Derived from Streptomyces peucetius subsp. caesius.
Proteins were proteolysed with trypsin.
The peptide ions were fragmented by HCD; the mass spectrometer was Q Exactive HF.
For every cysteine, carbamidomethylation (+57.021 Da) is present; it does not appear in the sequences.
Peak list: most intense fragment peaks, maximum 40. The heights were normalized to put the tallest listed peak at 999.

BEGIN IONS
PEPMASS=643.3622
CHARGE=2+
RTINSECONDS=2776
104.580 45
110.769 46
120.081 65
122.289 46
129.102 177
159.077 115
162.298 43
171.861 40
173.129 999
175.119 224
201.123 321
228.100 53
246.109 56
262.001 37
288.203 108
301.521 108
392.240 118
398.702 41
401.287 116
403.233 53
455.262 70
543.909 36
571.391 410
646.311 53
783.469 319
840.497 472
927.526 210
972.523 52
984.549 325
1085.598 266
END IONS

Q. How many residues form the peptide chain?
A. Number of residues: 13.

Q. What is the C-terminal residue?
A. R = arginine.

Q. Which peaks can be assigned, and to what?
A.
- 175.119: y1
- 288.203: y2
- 401.287: y3
- 571.391: y5
- 783.469: y7
- 392.240: y7^2+
- 840.497: y8
- 927.526: y9
- 984.549: y10
- 1085.598: y11
- 201.123: b2
- 455.262: y9-18^2+
- 173.129: a2
- 159.077: internal TG
- 228.100: internal TGS-18
- 246.109: internal TGS

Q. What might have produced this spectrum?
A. SLTGSGPDGLILR
Match confidence: very high, 99%
Other possibilities: -

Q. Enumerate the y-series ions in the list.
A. y1, y2, y3, y5, y7, y8, y9, y10 and y11.

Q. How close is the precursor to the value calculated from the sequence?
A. Error in ppm: +4.7 (calculated m/z 643.3592).

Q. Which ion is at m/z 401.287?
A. It is y3 at m/z 401.287: the last 3 residues (ILR), charge 1+.

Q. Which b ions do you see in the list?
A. b2.